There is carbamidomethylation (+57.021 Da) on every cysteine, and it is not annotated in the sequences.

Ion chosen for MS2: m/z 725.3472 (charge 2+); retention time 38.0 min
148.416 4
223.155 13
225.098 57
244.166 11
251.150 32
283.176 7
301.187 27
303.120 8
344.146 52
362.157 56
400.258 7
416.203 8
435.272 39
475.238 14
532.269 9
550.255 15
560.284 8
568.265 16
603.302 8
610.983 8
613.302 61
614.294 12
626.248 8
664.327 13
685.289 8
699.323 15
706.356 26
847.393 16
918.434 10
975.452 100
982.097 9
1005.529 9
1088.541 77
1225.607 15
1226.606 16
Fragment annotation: {"975.45": "y10", "1088.54": "y11", "613.30": "y12++", "225.10": "b2", "362.16": "b3", "344.15": "b3-H2O", "251.15": "internal HL", "301.19": "y3", "847.39": "y8", "1226.61": "y12 13C", "1225.61": "y12", "475.24": "b4", "223.16": "internal HL-CO", "244.17": "y2", "918.43": "y9", "532.27": "b5", "603.30": "b6", "560.28": "y5", "283.18": "y3-H2O", "400.26": "y4"}
Candidate: SHHLGASAECVGPK
Conf.: confident, 99%
Mods: only the fixed ones; Formula: C60H96N20O20S; Calculated monoisotopic mass: 1448.6830 Da; Bond coverage: 9 of 13; Residues whose order the peaks leave open: S1-H2, S7-E9, P13-K14

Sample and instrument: Recorded for this sample: organism: Bdellovibrio bacteriovorus; material: cells; extract: whole cell extract; method: Q Exactive, HCD, 120 min gradient. The peptides come from proteins digested with trypsin. Fragmentation type: HCD.